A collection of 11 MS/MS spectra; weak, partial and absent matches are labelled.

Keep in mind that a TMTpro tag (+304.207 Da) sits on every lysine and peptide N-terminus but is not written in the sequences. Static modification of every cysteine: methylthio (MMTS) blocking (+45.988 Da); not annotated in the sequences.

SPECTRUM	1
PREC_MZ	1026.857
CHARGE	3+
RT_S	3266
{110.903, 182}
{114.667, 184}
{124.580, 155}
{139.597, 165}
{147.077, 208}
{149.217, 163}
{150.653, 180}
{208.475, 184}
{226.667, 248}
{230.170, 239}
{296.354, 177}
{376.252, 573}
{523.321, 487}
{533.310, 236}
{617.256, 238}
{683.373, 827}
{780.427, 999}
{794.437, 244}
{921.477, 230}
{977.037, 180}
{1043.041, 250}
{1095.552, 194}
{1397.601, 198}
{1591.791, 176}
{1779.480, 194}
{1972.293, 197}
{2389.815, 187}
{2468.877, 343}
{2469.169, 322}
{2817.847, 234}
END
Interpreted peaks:
147.08: y1
683.37: y6
780.43: y7
376.25: b1
523.32: b2
921.48: b16(2+)
533.31: PPPLQ internal
Interpretation: AFPQLGGRPGPEGEGSLESQPPPLQTQ (60%)

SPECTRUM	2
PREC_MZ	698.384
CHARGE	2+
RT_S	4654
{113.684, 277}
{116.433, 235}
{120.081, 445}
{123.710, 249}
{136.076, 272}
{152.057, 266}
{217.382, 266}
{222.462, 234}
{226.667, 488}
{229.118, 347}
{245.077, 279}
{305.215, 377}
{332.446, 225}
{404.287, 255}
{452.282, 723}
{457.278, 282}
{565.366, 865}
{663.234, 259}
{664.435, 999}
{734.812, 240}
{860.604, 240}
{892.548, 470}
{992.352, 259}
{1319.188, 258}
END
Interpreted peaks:
452.28: b1
565.37: b2
664.44: b3
892.55: b5
120.08: F immonium
305.22: tag ion
Interpretation: FLVLDEADGL (50%)

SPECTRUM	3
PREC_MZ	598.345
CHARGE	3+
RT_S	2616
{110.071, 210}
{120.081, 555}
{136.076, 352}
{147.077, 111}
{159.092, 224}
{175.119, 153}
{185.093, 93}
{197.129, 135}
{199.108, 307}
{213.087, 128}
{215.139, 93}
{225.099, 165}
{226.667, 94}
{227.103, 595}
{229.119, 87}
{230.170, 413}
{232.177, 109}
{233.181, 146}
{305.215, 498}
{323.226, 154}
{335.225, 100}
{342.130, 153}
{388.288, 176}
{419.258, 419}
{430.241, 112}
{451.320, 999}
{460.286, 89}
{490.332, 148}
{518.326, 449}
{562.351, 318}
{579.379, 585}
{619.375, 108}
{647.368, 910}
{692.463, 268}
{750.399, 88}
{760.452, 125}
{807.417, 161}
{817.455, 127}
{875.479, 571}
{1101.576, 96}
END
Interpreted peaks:
451.32: y1
579.38: y2
692.46: y3
419.26: b1
518.33: b2
647.37: b3
760.45: b4
875.48: b5
1101.58: b7
562.35: y2-17
490.33: a2
619.38: a3
185.09: DP-28 internal
199.11: PE-28 internal
213.09: DP internal
227.10: PE internal
229.12: VE internal
342.13: DPE internal
305.22: tag ion
Interpretation: NVEIDPEIQK (85%); or NVELDPEIQK (15%)
Monoisotopic mass: 1792.0228 Da

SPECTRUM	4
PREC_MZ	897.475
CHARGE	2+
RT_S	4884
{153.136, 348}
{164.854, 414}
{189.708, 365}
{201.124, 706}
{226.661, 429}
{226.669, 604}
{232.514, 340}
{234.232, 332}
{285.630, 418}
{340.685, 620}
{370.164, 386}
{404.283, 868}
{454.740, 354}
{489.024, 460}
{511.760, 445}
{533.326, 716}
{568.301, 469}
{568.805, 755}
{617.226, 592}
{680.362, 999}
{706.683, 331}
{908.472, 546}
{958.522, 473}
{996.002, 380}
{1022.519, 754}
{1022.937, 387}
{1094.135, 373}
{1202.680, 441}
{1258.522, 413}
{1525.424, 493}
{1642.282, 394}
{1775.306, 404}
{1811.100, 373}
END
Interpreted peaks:
404.28: b1
533.33: b2
680.36: b3
908.47: b5
1022.52: b6
958.52: b6-64
Interpretation: VEM(ox)LDNLLDIEVA (80%)

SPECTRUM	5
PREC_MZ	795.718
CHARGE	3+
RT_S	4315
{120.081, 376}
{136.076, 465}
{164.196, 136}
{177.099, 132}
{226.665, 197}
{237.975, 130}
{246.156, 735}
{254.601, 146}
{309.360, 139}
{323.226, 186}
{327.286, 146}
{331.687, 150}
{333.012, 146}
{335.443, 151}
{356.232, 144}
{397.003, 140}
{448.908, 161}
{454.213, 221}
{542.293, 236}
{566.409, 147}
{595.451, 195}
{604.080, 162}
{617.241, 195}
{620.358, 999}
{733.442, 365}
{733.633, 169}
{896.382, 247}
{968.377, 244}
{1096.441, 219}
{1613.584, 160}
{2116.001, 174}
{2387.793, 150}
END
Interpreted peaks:
246.16: y2
968.38: y8
1096.44: y9
620.36: b3
733.44: b4
Interpretation: SLDIQSLDIQCEELSDAR (90%)
Monoisotopic mass: 2384.1524 Da | Protein match: Ribonuclease inhibitor (RNH1, P13489) | Organism: Homo sapiens

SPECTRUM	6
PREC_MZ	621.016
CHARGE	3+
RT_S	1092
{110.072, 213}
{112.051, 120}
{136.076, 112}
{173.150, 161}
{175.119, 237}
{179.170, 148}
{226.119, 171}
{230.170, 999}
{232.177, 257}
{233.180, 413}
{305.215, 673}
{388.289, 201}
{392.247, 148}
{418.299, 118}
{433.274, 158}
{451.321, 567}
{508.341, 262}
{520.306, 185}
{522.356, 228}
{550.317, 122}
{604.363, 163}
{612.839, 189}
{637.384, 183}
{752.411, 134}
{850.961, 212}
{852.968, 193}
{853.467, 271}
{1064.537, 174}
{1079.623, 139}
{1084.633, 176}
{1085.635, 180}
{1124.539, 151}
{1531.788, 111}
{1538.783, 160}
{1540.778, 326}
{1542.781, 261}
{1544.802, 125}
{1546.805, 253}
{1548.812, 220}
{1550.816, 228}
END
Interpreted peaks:
451.32: y1
508.34: y2
637.38: y3
752.41: y4
1124.54: y7
612.84: b5(2+)
305.22: tag ion
Interpretation: KNEEDEGK (99%)
Monoisotopic mass: 1860.0410 Da | Protein match: Isoform 2 of Heterogeneous nuclear ribonucleoprotein D0 (HNRNPD, Q14103-2) | Organism: Homo sapiens

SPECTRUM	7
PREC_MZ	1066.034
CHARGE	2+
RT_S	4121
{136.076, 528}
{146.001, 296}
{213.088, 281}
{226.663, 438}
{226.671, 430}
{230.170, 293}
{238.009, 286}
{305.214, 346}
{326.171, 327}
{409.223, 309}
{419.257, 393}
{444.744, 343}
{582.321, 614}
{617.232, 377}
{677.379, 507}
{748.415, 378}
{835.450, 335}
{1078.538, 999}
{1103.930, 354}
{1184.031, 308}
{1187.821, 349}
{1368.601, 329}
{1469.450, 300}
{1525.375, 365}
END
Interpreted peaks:
677.38: b4
748.42: b5
835.45: b6
1078.54: b9
136.08: Y immonium
305.21: tag ion
Interpretation: AVSDASAGDYGSAIETLVT (60%)

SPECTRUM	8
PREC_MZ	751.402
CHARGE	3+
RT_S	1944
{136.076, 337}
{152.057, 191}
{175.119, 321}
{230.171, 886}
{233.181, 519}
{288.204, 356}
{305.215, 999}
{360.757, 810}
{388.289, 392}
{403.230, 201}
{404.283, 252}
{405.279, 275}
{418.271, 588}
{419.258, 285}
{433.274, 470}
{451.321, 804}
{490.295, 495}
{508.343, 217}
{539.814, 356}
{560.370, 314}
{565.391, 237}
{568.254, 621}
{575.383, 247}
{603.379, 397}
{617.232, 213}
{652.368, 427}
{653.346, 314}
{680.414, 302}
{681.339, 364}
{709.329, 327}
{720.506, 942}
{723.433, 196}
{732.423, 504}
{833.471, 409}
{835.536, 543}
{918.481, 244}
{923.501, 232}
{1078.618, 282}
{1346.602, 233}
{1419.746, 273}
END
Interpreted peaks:
451.32: y1
720.51: y3
360.76: y3(2+)
835.54: y4
418.27: y4(2+)
1078.62: y6
539.81: y6(2+)
1419.75: y9
433.27: b1
490.30: b2
603.38: b3
732.42: b4
833.47: b5
405.28: a1
575.38: a3
305.22: tag ion
Interpretation: QGIETPEDQN(deam)DLRK (98%)
Monoisotopic mass: 2251.1941 Da | Protein match: Splicing factor 1 (SF1, Q15637) | Organism: Homo sapiens

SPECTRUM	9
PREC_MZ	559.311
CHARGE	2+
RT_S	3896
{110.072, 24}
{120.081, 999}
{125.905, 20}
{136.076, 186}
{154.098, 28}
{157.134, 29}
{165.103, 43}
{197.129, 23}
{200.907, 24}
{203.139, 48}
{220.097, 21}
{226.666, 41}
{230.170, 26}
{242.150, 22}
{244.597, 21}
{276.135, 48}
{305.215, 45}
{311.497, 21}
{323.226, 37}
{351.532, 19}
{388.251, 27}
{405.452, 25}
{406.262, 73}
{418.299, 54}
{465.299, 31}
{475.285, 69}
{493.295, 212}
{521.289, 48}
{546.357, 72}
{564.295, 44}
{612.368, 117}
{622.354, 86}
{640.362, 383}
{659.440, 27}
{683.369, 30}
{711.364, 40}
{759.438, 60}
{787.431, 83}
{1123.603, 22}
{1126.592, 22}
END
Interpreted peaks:
203.14: y2
406.26: b1
493.30: b2
640.36: b3
787.43: b4
475.29: b2-18
622.35: b3-18
465.30: a2
612.37: a3
759.44: a4
276.14: FQ internal
120.08: F immonium
305.22: tag ion
Interpretation: TSFFQAL (95%)
Monoisotopic mass: 1116.6140 Da

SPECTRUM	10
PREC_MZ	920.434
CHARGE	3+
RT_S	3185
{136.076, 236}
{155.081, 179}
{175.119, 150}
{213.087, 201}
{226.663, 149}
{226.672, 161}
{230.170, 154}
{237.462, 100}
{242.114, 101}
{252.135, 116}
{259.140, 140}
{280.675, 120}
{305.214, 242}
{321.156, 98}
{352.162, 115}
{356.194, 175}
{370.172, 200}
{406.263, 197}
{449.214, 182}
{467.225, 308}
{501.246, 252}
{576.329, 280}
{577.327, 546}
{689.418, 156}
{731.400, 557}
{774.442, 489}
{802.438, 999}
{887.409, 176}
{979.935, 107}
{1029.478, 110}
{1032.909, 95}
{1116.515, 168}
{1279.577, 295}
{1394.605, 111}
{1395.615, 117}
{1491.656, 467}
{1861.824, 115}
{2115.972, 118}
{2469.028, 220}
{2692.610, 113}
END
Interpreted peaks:
175.12: y1
501.25: y3
887.41: y6
1029.48: y8
1116.52: y9
1279.58: y10
1394.61: y11
1491.66: y12
406.26: b1
577.33: b4
731.40: b6
802.44: b7
321.16: y2-17
774.44: a7
155.08: GP internal
213.09: PD internal
242.11: PGS internal
252.14: PPG internal
370.17: PGSQ internal
467.23: PPGSQ internal
136.08: Y immonium
305.21: tag ion
1395.62: y11 13C
Interpretation: TGGGPGAPPGSQPDYSAAWAEYYR (99%)
Monoisotopic mass: 2758.2948 Da | Protein match: Far upstream element-binding protein 2 (KHSRP, Q92945) | Organism: Homo sapiens

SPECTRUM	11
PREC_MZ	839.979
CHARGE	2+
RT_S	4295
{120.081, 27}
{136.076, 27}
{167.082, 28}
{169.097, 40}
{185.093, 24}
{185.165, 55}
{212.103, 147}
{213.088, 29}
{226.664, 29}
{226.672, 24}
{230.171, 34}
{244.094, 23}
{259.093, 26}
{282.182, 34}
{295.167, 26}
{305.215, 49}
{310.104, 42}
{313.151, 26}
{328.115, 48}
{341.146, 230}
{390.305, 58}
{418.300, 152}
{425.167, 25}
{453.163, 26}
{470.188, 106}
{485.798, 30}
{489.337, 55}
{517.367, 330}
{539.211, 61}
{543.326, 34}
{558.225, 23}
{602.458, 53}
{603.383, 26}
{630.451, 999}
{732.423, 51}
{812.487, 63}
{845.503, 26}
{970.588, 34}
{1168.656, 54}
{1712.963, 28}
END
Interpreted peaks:
295.17: y2
418.30: b1
517.37: b2
630.45: b3
970.59: b6
1168.66: b8-18
390.31: a1
602.46: a3
212.10: PN internal
244.09: NE internal
259.09: EE internal
341.15: PNE internal
470.19: PNEE internal
136.08: Y immonium
305.22: tag ion
Interpretation: IVIPNEESVVIY (65%)

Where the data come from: The sample was sourced from Homo sapiens. LNCaP nuclear lysates treated with RNA ligands; SPROX, TPP or triple helix pulldown; iFASP digestion, TMT 16-plex labelling, offline C18 cleanup; LC-MS/MS on Orbitrap Exploris 480. The proteins were cleaved with trypsin. Data were collected with HCD fragmentation on Orbitrap Exploris 480.